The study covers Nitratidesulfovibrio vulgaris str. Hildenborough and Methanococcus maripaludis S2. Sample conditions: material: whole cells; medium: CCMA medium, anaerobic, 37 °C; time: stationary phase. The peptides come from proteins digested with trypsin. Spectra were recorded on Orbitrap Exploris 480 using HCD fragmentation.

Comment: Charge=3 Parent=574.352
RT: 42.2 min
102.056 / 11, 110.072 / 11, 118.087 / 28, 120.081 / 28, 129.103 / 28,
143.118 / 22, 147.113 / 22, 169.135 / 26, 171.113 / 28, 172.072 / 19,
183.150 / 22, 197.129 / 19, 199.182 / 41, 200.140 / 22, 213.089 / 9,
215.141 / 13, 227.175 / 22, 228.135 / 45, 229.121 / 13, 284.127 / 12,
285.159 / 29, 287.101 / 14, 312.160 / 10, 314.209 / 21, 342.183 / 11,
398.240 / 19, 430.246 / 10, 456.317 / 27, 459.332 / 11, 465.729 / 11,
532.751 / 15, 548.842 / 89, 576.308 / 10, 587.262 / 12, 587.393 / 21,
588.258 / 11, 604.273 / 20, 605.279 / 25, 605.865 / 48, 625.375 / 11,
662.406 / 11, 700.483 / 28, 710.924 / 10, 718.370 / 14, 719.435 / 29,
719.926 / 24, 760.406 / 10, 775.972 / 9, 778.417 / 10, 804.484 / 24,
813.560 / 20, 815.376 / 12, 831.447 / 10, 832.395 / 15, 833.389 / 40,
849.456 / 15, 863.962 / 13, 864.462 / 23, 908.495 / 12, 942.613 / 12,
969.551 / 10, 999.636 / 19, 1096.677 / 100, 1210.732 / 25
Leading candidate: LGLNLNPGEIIQALKK
Match probability: 50%
Alternative assignments: LGLNLNPGEIIQAIKK (prob. 50%)
These differ only by I and L, which have the same mass.
Measured neutral mass: 1720.034 Da
Peak assignments, assuming the first: {"147.113": "y1", "459.332": "y4", "587.393": "y5", "700.483": "y6", "813.560": "y7", "942.613": "y8", "999.636": "y9", "1096.677": "y10", "548.842": "y10^2", "1210.732": "y11", "605.865": "y11^2", "662.406": "y12^2", "719.435": "y13^2", "775.972": "y14^2", "804.484": "y15^2", "171.113": "b2", "398.240": "b4", "625.375": "b6", "908.495": "b9", "129.103": "y1-H2O", "710.924": "y13-NH3^2", "143.118": "a2", "199.182": "int II-CO", "200.140": "int LN-CO", "227.175": "int II", "228.135": "int LN", "284.127": "int PGE", "285.159": "int GLN", "102.056": "Imm-E"}
Apparently also in the isolation window: NGDFGLIDPVV, 2+, precursor 573.30. Ions: y1 118.087, b2 172.072, b3 287.101, y3 314.209, b6 604.273, b8 832.395